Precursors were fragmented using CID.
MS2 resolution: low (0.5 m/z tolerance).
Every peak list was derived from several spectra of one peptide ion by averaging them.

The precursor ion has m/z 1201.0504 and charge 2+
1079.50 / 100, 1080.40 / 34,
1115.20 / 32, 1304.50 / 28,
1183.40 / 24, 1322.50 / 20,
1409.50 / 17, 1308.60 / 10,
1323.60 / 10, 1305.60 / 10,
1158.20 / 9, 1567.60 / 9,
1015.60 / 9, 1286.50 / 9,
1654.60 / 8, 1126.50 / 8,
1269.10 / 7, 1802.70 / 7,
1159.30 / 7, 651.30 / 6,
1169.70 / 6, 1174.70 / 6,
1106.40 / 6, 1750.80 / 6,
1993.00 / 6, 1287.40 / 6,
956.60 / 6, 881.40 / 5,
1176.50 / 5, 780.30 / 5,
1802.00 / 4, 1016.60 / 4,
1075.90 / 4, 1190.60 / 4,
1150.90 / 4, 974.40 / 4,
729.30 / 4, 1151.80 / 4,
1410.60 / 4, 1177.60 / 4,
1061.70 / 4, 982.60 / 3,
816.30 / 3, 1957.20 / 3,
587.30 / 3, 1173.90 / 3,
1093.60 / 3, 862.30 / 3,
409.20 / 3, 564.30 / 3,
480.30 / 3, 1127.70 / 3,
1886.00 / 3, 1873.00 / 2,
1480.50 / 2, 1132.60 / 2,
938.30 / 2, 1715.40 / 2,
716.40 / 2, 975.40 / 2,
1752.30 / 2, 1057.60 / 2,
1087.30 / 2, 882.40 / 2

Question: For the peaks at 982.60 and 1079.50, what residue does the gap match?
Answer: Peak-to-peak difference 96.90; matches proline (P), residue mass 97.05.

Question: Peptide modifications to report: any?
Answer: Yes, record oxidation on M23.

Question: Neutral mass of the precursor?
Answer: Neutral mass = 2 × (m/z − 1.00728) = 2400.086 Da.

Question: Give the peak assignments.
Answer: 409.20 is y(3) +SM(ox)R; 480.30 is y(4) +A; 651.30 is y(6) +GN; 780.30 is y(7) +E; 881.40 is y(8) +T; 982.60 is y(9) +T; 1079.50 is y(10) +P; 1308.60 is y(12) +TQ; 1409.50 is y(13) +T; 1567.60 is y(15) +SA; 1654.60 is y(16) +S; 1873.00 is y(18) +AF; 1115.20 is y(22)++; 1093.60 is b(12); 1322.50 is b(14) +TQ; 1750.80 is b(18); 1993.00 is b(21) +GNA; 1190.60 is y(11)-NH3; 729.30 is b(8)-H2O; 816.30 is b(9)-H2O; 974.40 is b(11)-H2O; 1176.50 is b(13)-H2O; 1304.50 is b(14)-H2O; 882.40 is y(8) iso1; 975.40 is b(11)-H2O iso1; 1080.40 is y(10) iso1; 1177.60 is b(13)-H2O iso1; 1323.60 is b(14) iso1; 1410.60 is y(13) iso1

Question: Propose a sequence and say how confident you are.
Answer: {"TAPSATAFSSATTQPTTEGNASM(ox)R": "high"}

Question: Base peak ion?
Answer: That's y(10) at m/z 1079.50, in other words the last 10 residues (PTTEGNASMR), charge 1+.

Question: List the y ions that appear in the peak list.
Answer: y3, y4, y6, y7, y8, y9, y10, y12, y13, y15, y16, y18 and y22.

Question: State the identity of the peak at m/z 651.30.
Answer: m/z: 651.30 | Ion: y(6) | Description: the last 6 residues (GNASMR), charge 1+

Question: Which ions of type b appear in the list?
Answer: b12, b14, b18 and b21.